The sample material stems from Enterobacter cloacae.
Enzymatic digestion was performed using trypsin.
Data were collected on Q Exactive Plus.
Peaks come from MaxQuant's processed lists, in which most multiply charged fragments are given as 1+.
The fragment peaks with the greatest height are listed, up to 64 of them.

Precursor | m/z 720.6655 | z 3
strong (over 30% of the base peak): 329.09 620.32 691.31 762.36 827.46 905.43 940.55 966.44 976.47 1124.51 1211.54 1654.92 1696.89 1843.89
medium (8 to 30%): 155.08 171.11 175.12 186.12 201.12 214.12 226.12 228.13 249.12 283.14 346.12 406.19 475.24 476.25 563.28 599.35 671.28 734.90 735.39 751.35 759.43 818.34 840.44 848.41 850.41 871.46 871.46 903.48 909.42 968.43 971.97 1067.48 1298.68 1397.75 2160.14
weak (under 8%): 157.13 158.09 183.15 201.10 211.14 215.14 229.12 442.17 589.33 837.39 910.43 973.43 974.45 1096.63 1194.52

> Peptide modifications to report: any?
Yes, the peptide carries carbamidomethylation on C3.

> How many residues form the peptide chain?
19 residues in total.

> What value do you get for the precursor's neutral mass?
2158.975 Da. Working: subtract the proton mass 1.00728 from the m/z, then multiply by 3.

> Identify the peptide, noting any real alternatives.
1) QGC[+57.0215]IETFISGTGFATDYHR - 99%

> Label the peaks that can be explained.
158.09 -> a2 | 175.12 -> y1 | 329.09 -> b3-NH3 | 346.12 -> b3 | 442.17 -> b4-NH3 | 475.24 -> y3 | 671.28 -> b6-H2O | 691.31 -> y5 | 762.36 -> y6 | 818.34 -> b7-H2O | 909.42 -> y7 | 966.44 -> y8 | 1067.48 -> y9 | 1124.51 -> y10 | 1194.52 -> y11-NH3 | 1211.54 -> y11

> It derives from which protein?
Fructokinase (mak, A0AAW6S657), residues 181 to 199; it is shared, with other genes numbering 7.